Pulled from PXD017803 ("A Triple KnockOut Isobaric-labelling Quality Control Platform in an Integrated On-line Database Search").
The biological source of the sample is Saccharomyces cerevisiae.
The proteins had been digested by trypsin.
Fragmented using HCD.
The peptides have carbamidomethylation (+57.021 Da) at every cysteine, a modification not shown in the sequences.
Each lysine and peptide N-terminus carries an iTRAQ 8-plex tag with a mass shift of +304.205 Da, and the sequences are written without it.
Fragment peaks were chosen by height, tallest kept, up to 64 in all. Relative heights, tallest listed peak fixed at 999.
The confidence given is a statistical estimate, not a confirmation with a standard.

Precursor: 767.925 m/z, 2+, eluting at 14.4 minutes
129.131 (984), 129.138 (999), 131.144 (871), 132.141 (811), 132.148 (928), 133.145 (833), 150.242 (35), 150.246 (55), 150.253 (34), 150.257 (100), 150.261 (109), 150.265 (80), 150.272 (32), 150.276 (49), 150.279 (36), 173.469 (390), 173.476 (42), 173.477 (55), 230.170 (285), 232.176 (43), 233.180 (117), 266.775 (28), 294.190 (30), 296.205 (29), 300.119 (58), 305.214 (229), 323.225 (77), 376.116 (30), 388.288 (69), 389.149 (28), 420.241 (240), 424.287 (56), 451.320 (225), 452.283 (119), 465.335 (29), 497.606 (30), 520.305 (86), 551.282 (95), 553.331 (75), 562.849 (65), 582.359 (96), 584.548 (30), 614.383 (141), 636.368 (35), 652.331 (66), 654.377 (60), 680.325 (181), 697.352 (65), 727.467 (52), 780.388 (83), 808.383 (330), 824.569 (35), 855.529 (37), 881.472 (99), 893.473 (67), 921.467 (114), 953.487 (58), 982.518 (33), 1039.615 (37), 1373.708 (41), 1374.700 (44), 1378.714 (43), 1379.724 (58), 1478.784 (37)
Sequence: DMEQLYK
Estimated confidence: 90%
Mods: only the fixed ones | Elemental formula: C54[13C]14H111N15[15N]2O20S | Intensity explained: 18% | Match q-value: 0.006 | Source protein: NADPH-dependent alpha-keto amide reductase (YDL124W, Q07551) | Residues the ladder does not order: none
What each peak is:
451.32 y1 +K
614.38 y2 +Y
727.47 y3 +L
855.53 y4 +Q
420.24 b1 +D
551.28 b2 +M
680.33 b3 +E
808.38 b4 +Q
921.47 b5 +L
652.33 a3
780.39 a4
893.47 a5
305.21 intact tag